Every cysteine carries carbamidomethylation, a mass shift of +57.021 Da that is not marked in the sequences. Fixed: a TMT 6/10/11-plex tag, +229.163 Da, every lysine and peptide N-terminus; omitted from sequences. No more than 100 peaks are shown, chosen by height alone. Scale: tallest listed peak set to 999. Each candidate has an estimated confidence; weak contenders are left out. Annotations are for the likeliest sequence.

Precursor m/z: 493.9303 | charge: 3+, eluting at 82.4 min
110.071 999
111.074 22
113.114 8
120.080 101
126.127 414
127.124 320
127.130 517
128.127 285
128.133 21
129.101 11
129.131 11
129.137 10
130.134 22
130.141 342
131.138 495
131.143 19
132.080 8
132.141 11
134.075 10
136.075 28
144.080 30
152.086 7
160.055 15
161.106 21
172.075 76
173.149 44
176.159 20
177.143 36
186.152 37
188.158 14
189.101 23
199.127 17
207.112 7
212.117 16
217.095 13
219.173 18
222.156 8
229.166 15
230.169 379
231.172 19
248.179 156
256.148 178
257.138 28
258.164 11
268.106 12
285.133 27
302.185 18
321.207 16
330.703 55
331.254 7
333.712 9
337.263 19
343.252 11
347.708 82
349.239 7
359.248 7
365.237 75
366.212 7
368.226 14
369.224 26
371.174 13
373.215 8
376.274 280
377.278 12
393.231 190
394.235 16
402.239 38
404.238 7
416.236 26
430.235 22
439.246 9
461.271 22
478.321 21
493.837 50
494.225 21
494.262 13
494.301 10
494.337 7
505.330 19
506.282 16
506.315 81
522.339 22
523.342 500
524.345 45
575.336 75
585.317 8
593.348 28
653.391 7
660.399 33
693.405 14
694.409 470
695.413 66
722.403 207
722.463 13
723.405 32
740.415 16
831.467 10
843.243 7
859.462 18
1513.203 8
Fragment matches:
y1 +K 376.274
y2 +F 523.342
y3 +H 660.399
y3^2+ 330.703
y4^2+ +F 404.238
b1 +Y 393.231
b2 +L 506.315
y1-17 359.248
y2-18 505.330
b3-98 575.336
b4-98 722.403
b5-98 859.462
b5-98^2+ 430.235
a1 365.237
a2 478.321
parent-98^3+ 461.271
int(FH-28) 257.138
int(FH) 285.133
H immonium 110.071
F immonium 120.080
Y immonium 136.075
whole tag 230.169
reporter 126.127
reporter 127.124
reporter 127.130
reporter 128.127
reporter 128.133
reporter 129.131
reporter 129.137
reporter 130.134
reporter 130.141
reporter 131.138
reporter 131.143
H immonium 13C 111.074
reporter 13C 132.141
whole tag 13C 231.172
y1 13C 377.278
b1 13C 394.235
y2 13C 524.345
b4-98 13C 723.405
Top hit: YLS(ph)FHFK
Confidence in the match: 0.99
Modified residues: phosphorylation on S3 | Molecular formula: C64[13C]8H105N12[15N]2O17P | Theoretical neutral mass: 1478.7729 Da | Precursor mass error: -2.6 ppm | Explained intensity: 75% | Bond coverage: 6 of 6 | Protein: Biliverdin reductase A (BLVRA, P53004) | Order taken from the database: none

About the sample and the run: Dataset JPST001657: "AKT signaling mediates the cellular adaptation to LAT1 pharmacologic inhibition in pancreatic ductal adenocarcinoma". The specimen is from Homo sapiens. The protease here was trypsin. Recorded on Q Exactive.